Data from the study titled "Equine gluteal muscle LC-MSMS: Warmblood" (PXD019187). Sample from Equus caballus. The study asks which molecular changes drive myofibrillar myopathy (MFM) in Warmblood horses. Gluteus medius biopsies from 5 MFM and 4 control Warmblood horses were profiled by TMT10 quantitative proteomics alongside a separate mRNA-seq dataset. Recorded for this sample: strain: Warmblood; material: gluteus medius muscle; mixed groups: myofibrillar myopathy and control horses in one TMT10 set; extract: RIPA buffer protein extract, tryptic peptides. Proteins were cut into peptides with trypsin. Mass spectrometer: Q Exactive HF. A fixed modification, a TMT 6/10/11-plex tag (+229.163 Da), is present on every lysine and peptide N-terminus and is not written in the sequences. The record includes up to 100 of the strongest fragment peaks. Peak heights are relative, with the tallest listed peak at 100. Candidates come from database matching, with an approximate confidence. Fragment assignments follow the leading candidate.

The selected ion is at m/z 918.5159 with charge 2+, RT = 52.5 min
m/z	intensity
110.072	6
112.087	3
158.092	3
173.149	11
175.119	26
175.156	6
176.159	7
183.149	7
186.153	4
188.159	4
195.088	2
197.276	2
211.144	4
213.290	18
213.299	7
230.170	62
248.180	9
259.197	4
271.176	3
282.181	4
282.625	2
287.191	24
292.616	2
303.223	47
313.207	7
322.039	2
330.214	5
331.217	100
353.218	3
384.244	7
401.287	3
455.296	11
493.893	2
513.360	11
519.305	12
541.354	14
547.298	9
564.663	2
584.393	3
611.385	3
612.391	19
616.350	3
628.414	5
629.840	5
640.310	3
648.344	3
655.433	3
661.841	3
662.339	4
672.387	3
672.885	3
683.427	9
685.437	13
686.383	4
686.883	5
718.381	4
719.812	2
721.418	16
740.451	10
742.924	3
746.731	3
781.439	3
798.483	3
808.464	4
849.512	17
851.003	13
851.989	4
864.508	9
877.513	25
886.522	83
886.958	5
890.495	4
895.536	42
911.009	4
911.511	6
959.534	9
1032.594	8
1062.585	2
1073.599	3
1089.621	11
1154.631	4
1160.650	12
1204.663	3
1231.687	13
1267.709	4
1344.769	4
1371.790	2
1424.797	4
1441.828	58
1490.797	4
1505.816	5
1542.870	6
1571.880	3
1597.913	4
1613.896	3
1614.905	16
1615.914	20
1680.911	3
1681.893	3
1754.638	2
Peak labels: imm(H) (110.072) | imm(R-NH3) (112.087) | y1-NH3 (158.092) | y1 (175.119) | whole tag (230.170) | y2-NH3 (271.176) | int. PIA (282.181) | a1 (303.223) | b1 (331.217) | int. PIAA (353.218) | y3 (401.287) | a3 (513.360) | b3 (541.354) | int. PIAAGH (547.298) | a4 (584.393) | y5-NH3 (611.385) | b4 (612.391) | y12-CH4SO 2+ (616.350) | y5 (628.414) | y12 2+ (648.344) | a5 (655.433) | b11 2+ (661.841) | b11 2+ M+1 (662.339) | b5 (683.427) | b12 2+ (718.381) | b6 (740.451) | y7-CH4SO (798.483) | a7 (849.512) | b7 (877.513) | p-CH4SO 2+ (886.522) | y8-CH4SO (895.536) | y8 (959.534) | y9-CH4SO (1032.594) | y10-CH4SO (1089.621) | y11-CH4SO (1160.650) | y12-CH4SO (1231.687) | y13-CH4SO (1344.769) | y14-CH4SO (1441.828) | y14 (1505.816)
Proposed peptide: TPIAAGHPSM(ox)NLLLR
Certainty: very high
Modified residues: oxidation on M10
Monoisotopic mass: 1835.0290 Da
Mass error: -6.4 ppm
Explained intensity: 64%
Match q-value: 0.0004
Precursor neutral mass: 1835.017 Da
Residues the ladder does not order: P2-I3, P8-M10